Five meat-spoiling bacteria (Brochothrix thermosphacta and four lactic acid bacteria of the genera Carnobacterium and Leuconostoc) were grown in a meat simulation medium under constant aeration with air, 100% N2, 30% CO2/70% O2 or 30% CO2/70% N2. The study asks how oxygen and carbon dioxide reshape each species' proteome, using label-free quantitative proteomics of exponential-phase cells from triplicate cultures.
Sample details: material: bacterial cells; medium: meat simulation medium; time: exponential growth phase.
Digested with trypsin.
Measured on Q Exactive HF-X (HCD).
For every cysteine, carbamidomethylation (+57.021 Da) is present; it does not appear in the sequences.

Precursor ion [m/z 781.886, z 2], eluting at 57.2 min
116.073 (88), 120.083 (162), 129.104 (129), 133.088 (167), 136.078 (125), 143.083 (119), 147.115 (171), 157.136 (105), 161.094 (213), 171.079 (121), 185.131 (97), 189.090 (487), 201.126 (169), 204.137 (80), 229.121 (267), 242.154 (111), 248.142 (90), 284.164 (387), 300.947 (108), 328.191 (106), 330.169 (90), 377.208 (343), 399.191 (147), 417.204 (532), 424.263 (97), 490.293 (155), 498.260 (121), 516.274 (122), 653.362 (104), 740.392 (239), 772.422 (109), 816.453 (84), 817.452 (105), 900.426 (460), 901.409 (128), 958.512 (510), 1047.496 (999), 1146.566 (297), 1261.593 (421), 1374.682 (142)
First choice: STLDVFCSYLTEK (99%)
Molecular formula: C69H107N15O24S
Monoisotopic mass: 1561.7334 Da
Matched intensity: 76%
Cleavages seen: 10 of 12
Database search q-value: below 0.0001
Fragment ions:
116.073 88 unknown
120.083 162 immonium F
129.104 129 y1-H2O
133.088 167 unknown
136.078 125 immonium Y
143.083 119 unknown
147.115 171 y1
157.136 105 unknown
161.094 213 a2
171.079 121 b2-H2O
185.131 97 unknown
189.090 487 b2
201.126 169 int(LD-CO)
204.137 80 unknown
229.121 267 int(LD)
242.154 111 unknown
248.142 90 unknown
284.164 387 b3-H2O
300.947 108 unknown
328.191 106 int(LDV)
330.169 90 int(TLD)
377.208 343 y3
399.191 147 b4-H2O
417.204 532 b4
424.263 97 unknown
490.293 155 y4
498.260 121 b5-H2O
516.274 122 b5
653.362 104 y5
740.392 239 y6
772.422 109 unknown
816.453 84 unknown
817.452 105 unknown
900.426 460 y7
901.409 128 unknown
958.512 510 unknown
1047.496 999 y8
1146.566 297 y9
1261.593 421 y10
1374.682 142 y11